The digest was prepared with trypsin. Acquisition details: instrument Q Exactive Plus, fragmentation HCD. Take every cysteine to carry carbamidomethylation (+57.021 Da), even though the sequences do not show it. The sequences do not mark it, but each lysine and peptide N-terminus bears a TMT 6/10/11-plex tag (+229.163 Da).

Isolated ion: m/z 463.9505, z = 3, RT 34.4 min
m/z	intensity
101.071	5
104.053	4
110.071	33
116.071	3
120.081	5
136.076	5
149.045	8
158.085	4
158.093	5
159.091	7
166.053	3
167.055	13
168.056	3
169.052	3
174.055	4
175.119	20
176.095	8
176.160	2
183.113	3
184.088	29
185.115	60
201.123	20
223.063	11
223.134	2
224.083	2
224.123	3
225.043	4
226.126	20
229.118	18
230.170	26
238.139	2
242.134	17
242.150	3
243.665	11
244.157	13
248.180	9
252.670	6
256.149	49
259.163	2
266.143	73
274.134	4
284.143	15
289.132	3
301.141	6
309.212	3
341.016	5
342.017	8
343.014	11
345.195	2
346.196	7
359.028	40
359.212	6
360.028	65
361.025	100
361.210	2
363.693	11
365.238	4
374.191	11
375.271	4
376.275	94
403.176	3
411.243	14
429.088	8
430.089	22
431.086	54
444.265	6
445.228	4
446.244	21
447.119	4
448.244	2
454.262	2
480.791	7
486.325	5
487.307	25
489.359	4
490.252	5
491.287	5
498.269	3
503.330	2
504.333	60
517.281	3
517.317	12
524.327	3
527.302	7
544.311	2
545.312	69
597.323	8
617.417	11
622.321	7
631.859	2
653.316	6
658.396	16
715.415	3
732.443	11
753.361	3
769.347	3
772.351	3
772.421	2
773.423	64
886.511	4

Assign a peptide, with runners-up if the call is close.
{"ESVIDLQK": "99%"}

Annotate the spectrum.
376.275 y1, 545.312 b3, 773.423 b5, 504.333 y2, 230.170 tag ion, 487.307 y2-NH3, 446.244 b2, 658.396 b4, 244.157 y2-NH3^2, 517.317 a3, 732.443 y4, 617.417 y3, 527.302 b3-H2O, 359.212 b1, 252.670 y2^2, 101.071 immonium Q, 486.325 y2-H2O, 886.511 b6, 309.212 y3^2, 715.415 y4-NH3

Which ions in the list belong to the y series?
y1, y2, y3 and y4.

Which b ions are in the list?
b1, b2, b3, b4, b5 and b6.

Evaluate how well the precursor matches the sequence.
The mass error is +1.1 ppm, as the calculated m/z is 463.9500.

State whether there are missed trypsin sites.
It has none.